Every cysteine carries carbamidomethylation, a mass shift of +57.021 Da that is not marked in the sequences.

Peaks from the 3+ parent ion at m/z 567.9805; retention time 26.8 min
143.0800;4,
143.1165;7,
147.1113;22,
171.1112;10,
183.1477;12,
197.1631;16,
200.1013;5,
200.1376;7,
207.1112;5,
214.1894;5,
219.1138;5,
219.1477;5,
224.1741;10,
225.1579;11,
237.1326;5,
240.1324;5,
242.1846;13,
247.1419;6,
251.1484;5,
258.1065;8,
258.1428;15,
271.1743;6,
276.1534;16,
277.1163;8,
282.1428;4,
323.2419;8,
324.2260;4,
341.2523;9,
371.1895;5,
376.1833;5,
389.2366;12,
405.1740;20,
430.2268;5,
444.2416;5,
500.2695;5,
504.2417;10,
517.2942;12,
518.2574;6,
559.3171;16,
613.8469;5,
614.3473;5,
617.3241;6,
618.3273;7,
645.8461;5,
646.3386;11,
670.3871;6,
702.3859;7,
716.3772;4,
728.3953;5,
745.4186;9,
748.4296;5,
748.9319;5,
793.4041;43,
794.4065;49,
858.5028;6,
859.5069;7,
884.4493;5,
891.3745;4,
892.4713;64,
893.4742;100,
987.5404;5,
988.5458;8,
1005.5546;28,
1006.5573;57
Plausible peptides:
1. AAGVLLSVHLKATM[Oxidation]M[Oxidation]K, probable, 90%
Elemental formula: C74H132N20O21S2; Calculated monoisotopic mass: 1700.9317 Da; Explained intensity: 9%; Bond coverage: 6 of 15; Taxon: Flavobacterium johnsoniae; Neutral mass: 1700.920 Da; Order not fixed by the main ion series: L6-L10, K11-M15
Identified fragments:
143.0800;4 <b2+>,
143.1165;7 <unknown>,
147.1113;22 <y1+>,
171.1112;10 <unknown>,
183.1477;12 <unknown>,
197.1631;16 <unknown>,
200.1013;5 <b3+>,
200.1376;7 <unknown>,
207.1112;5 <unknown>,
214.1894;5 <unknown>,
219.1138;5 <unknown>,
219.1477;5 <unknown>,
224.1741;10 <unknown>,
225.1579;11 <unknown>,
237.1326;5 <unknown>,
240.1324;5 <unknown>,
242.1846;13 <unknown>,
247.1419;6 <unknown>,
251.1484;5 <unknown>,
258.1065;8 <unknown>,
258.1428;15 <unknown>,
271.1743;6 <unknown>,
276.1534;16 <unknown>,
277.1163;8 <y2-NH3+>,
282.1428;4 <unknown>,
323.2419;8 <unknown>,
324.2260;4 <unknown>,
341.2523;9 <unknown>,
371.1895;5 <y6++>,
376.1833;5 <unknown>,
389.2366;12 <unknown>,
405.1740;20 <unknown>,
430.2268;5 <unknown>,
444.2416;5 <unknown>,
500.2695;5 <unknown>,
504.2417;10 <unknown>,
517.2942;12 <unknown>,
518.2574;6 <unknown>,
559.3171;16 <unknown>,
613.8469;5 <y11-CH4SO++>,
614.3473;5 <y11-CH4SO++ isotope>,
617.3241;6 <unknown>,
618.3273;7 <unknown>,
645.8461;5 <y11++>,
646.3386;11 <unknown>,
670.3871;6 <y12-CH4SO++>,
702.3859;7 <y12++>,
716.3772;4 <unknown>,
728.3953;5 <unknown>,
745.4186;9 <unknown>,
748.4296;5 <unknown>,
748.9319;5 <unknown>,
793.4041;43 <unknown>,
794.4065;49 <unknown>,
858.5028;6 <unknown>,
859.5069;7 <unknown>,
884.4493;5 <unknown>,
891.3745;4 <unknown>,
892.4713;64 <unknown>,
893.4742;100 <unknown>,
987.5404;5 <unknown>,
988.5458;8 <unknown>,
1005.5546;28 <unknown>,
1006.5573;57 <unknown>
Likely co-fragmented peptide: KLVFEQIEK, 2+, precursor 567.33. Ions: 242.18 [b2+], 276.15 [y2+], 341.25 [b3+], 389.24 [y3+], 517.29 [y4+], 646.34 [y5+], 745.42 [b6+], 793.40 [y6+], 858.50 [b7+], 892.47 [y7+], 987.54 [b8+], 1005.55 [y8+]

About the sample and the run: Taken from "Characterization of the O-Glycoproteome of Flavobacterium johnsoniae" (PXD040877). The sample under study is from Flavobacterium johnsoniae UW101. Conditions of this sample: strain: UW101; material: soluble fraction; extract: SDS-PAGE gel bands, trypsin digest. The protein sample was treated with trypsin for digestion. MS/MS acquired on Orbitrap Fusion Lumos.